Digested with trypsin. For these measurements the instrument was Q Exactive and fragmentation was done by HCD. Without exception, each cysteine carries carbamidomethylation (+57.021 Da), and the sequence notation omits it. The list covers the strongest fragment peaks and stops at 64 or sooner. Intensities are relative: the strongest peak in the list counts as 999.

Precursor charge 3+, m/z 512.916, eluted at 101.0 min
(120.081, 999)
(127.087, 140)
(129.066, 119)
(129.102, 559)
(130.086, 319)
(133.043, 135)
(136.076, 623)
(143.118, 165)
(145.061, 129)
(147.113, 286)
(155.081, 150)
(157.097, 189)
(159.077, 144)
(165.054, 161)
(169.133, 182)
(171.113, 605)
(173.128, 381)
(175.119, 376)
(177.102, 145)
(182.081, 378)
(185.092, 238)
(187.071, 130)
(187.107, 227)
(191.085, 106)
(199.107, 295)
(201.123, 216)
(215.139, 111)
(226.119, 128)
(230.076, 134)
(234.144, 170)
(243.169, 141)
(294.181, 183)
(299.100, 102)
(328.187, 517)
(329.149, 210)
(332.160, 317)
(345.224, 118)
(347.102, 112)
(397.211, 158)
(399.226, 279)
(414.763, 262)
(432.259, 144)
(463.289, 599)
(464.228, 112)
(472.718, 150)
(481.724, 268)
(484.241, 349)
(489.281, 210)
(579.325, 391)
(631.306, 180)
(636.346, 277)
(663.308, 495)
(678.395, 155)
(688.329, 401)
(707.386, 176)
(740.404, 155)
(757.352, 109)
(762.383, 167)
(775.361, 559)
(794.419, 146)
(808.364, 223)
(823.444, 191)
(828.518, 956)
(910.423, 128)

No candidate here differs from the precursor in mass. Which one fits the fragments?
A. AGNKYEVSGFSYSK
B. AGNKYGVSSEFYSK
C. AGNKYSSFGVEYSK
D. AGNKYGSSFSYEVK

A, namely AGNKYEVSGFSYSK. Matching b and y ions: 12 for A, 5 for B, 5 for C and 2 for D.

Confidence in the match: high
Annotated peaks: 120.081 = immonium F, 136.076 = immonium Y, 129.102 = y1-H2O, 775.361 = y7, 663.308 = b6, 688.329 = y6, 484.241 = y4, 130.086 = y1-NH3, 332.160 = b6 2+, 199.107 = y3 2+, 147.113 = y1, 631.306 = y5, 234.144 = y2, 762.383 = b7, 397.211 = y3, 177.102 = b4-H2O 2+, 129.066 = b2, 757.352 = y7-H2O